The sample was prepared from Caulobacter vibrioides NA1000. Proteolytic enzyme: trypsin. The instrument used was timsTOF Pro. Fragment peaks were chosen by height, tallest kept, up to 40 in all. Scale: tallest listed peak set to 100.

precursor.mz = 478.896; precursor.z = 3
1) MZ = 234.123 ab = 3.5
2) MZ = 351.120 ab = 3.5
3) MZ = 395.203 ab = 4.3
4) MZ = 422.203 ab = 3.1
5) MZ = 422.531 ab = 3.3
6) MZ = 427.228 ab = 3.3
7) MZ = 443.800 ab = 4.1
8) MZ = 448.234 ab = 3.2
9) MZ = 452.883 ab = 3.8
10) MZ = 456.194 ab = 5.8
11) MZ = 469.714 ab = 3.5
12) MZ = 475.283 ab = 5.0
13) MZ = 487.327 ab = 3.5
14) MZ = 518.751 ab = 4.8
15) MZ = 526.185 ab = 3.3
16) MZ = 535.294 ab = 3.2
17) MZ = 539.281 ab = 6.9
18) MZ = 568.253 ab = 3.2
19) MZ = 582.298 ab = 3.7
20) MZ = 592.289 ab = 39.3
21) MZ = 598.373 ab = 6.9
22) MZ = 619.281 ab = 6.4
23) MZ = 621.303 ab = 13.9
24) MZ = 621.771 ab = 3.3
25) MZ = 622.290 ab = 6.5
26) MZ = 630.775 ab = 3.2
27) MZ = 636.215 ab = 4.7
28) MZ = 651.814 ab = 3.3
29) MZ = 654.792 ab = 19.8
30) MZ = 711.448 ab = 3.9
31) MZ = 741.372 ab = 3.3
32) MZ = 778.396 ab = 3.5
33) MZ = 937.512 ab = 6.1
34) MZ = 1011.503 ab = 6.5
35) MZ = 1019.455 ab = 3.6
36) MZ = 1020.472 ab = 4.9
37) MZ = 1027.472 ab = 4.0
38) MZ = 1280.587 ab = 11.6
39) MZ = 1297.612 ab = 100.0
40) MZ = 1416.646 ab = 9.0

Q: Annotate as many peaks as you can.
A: 395.203: y3; 456.194: b4; 518.751: y9²⁺; 592.289: y10²⁺; 621.303: y5; 621.771: b11-H2O²⁺; 630.775: b11²⁺; 1019.455: y9-NH3; 1280.587: y11-NH3; 1297.612: y11

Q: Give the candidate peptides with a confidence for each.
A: HNFGMARPEGYR, probability 99%